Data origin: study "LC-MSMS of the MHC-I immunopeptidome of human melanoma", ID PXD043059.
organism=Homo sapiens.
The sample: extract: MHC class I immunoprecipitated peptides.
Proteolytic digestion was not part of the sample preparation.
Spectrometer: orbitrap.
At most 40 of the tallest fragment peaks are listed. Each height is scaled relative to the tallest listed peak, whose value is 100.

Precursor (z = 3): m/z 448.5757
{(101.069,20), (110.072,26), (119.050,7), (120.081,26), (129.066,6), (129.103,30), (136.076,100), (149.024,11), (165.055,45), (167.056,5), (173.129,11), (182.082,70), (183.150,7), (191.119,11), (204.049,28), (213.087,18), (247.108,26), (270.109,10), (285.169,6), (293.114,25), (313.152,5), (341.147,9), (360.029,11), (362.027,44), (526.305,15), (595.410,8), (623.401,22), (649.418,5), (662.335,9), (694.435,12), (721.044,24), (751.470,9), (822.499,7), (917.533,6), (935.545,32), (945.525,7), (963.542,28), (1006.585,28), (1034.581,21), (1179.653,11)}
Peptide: RQKPLPDGAAQY (good, 90%)
Modifications: none; Precursor mass error: +4.4 ppm; Matched intensity: 46%; Bonds covered: 5 of 11; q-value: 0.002; From protein: WD and tetratricopeptide repeats protein 1 (WDTC1, Q8N5D0); Residues: 238-249; Taxon: Homo sapiens; Observed mass: 1342.705 Da
Assigned peaks: 136.076 imm Y | 182.082 y1 | 935.545 a9 | 963.542 b9 | 1006.585 a10 | 293.114 y2-NH3 | 623.401 b5 | 1034.581 b10 | 270.109 internal PDG | 341.147 internal PDGA | 595.410 a5 | 945.525 b9-H2O | 285.169 b2